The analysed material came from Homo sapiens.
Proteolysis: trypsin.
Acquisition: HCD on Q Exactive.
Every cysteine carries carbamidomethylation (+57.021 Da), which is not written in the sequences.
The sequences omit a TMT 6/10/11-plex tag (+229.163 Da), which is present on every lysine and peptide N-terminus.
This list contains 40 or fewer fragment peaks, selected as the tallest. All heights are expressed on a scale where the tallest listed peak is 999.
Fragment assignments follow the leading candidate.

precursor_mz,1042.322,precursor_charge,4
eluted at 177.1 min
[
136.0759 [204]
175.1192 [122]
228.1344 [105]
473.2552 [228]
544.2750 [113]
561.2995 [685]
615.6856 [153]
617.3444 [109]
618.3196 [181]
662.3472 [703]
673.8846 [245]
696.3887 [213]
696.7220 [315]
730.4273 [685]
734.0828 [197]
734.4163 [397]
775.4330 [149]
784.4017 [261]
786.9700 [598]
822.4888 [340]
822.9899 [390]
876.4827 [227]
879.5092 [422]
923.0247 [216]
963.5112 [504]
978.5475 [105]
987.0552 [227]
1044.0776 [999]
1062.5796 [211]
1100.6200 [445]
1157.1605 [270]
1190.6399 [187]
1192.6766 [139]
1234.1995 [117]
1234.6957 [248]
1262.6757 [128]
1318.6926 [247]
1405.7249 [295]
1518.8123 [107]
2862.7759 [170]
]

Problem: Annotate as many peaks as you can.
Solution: b17 2+ = 1044.0776, y6 = 662.3472, y5 = 561.2995, b11 2+ = 730.4273, b12 2+ = 786.9700, y9 = 963.5112, b18 2+ = 1100.6200, b14 2+ = 879.5092, b13 2+ iso1 = 822.9899, b13 2+ = 822.4888, y14 = 1405.7249, b19 2+ = 1157.1605, b5 = 784.4017, b21-NH3 2+ = 1234.6957, y13 = 1318.6926, b10 2+ = 673.8846, b2 = 473.2552, b16 2+ = 987.0552, y8 = 876.4827, b15 2+ = 923.0247, y10 = 1062.5796, immonium Y = 136.0759, y11 = 1190.6399, y7 = 775.4330, b20 2+ = 1192.6766, y1 = 175.1192, b21-H2O 2+ = 1234.1995, y5-NH3 = 544.2750, b9 2+ = 617.3444, y15 = 1518.8123, b16-NH3 2+ = 978.5475, internal-NI = 228.1344

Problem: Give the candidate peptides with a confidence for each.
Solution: NEPVDRPPVLLIANSQNILATYLSGAQVSTITPTSTR [secure]